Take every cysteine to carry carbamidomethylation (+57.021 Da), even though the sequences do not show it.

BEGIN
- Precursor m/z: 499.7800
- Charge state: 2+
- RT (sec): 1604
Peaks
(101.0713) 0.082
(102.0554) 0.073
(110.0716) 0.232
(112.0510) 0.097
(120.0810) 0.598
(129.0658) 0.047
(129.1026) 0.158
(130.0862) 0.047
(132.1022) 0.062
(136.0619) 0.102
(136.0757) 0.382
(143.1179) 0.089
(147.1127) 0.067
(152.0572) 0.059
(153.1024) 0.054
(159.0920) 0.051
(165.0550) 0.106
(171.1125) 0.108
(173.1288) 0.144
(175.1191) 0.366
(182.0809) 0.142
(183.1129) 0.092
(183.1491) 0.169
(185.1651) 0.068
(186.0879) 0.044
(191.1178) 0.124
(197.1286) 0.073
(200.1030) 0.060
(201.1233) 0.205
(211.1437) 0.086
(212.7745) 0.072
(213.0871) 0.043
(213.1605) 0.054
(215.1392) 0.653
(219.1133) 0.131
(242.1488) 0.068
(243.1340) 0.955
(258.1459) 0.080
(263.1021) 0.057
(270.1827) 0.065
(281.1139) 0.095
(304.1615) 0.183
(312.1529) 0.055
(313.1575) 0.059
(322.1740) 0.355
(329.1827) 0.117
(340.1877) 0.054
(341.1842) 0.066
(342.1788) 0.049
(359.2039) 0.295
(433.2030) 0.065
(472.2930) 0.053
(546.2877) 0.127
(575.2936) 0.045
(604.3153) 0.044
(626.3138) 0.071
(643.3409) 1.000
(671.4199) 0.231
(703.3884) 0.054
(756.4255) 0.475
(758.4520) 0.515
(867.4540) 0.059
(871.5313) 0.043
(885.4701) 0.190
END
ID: IELPLEER (secure)
Calculated mass: 997.5444 Da | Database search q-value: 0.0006 | Residues whose order the peaks leave open: none
Explained peaks: 102.0554 -> imm. E | 175.1191 -> y1 | 183.1491 -> internal-LP-CO | 211.1437 -> internal-LP | 215.1392 -> a2 | 243.1340 -> b2 | 304.1615 -> y2 | 322.1740 -> y5++ | 340.1877 -> internal-ELP | 433.2030 -> y3 | 546.2877 -> y4 | 626.3138 -> y5-NH3 | 643.3409 -> y5 | 756.4255 -> y6 | 867.4540 -> y7-H2O | 885.4701 -> y7

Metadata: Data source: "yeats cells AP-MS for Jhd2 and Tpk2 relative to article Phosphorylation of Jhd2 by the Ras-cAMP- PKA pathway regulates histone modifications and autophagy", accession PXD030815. Sample: Saccharomyces cerevisiae. Sample details: material: affinity-purified protein complexes from cell lysate; medium: YPD rich medium; time: grown to OD600 1.0; extract: anti-FLAG or IgG bead affinity purification, on-bead trypsin digest. The protease here was trypsin. Instrument: Q Exactive HF (fragmentation by HCD).